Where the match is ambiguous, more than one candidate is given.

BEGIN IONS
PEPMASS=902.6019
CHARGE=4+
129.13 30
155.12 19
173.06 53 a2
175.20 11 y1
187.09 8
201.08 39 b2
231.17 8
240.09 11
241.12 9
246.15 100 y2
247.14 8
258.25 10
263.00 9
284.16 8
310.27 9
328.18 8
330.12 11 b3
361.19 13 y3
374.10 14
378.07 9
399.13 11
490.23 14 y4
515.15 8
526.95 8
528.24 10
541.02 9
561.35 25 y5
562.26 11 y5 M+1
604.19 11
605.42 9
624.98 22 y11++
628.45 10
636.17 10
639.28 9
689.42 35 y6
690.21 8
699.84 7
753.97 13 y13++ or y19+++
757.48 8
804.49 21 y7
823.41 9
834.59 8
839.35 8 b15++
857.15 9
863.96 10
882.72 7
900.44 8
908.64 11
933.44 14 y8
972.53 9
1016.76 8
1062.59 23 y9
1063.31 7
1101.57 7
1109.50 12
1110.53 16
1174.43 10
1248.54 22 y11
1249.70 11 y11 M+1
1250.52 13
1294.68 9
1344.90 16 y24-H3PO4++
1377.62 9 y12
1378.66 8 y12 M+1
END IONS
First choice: AEEDM[+15.9949]DDVLEKGEAEQS[+79.9663]EEEGEEEDKAEDAR (99%)
Calculated monoisotopic mass: 3606.3836 Da
Intensity explained: 52%
Backbone bonds with an ion: 14 of 30
Protein: Microtubule-associated protein 1B (Map1b, P14873)
Location: 997-1027
Taxon: Mus musculus
Neutral mass: 3606.378 Da
Order not shown by the fragments: A1-E2, D4-E15, Q16-E19, G21-E22

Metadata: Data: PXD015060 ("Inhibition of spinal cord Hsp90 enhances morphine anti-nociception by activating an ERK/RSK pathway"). The sample derives from Mus musculus. Sample conditions: material: spinal cord lysate; extract: SDS-PAGE gel slice, in-gel trypsin digest. Acquisition instrument: Orbitrap Fusion Lumos. Fragments were measured at unit resolution, so match them within 0.5 m/z.